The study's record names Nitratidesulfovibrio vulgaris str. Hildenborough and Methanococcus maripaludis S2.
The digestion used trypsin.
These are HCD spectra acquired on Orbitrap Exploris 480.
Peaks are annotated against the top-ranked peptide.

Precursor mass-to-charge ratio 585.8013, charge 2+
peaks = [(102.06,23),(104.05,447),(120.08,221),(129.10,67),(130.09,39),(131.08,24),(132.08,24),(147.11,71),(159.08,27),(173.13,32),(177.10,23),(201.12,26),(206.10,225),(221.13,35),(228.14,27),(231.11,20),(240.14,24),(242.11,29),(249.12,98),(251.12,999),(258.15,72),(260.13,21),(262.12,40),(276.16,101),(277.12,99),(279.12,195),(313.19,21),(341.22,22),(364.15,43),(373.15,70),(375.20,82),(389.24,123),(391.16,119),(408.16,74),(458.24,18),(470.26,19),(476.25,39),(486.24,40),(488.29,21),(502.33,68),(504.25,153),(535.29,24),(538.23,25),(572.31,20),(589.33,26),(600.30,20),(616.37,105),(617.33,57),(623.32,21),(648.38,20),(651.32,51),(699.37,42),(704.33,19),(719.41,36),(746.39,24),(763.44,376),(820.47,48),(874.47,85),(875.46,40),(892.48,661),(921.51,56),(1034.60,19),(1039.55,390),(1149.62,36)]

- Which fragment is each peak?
  y1 +K (147.11), y2 +E (276.16), y3 +I (389.24), y4 +L (502.33), y5 +N (616.37), y6 +F (763.44), y7 +E (892.48), y8 +F (1039.55), b2 +MF (279.12), b3 +E (408.16), y1-H2O (129.10), y1-NH3 (130.09), y2-H2O (258.15), y7-H2O (874.47), a2 (251.12), internal NL (228.14), internal FE-CO (249.12), internal FN (262.12), internal FE (277.12), internal NLI (341.22), internal EFN-H2O (373.15), internal FNL (375.20), internal EFN (391.16), internal NLIE (470.26), internal FNLI (488.29), internal EFNL (504.25), internal FEFN (538.23), Imm-E (102.06), Imm-M (104.05), Imm-F (120.08)

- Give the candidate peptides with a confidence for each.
  - MFEFNLIEK (0.99)
Another precursor seems to contribute: TGTVTFDITTAIKEMK, 3+, precursor 585.98. Ions: b2 (159.08), b3 (260.13), y4 (535.29), y5 (648.38), y7 (820.47), y8 (921.51), y9 (1034.60), y10 (1149.62)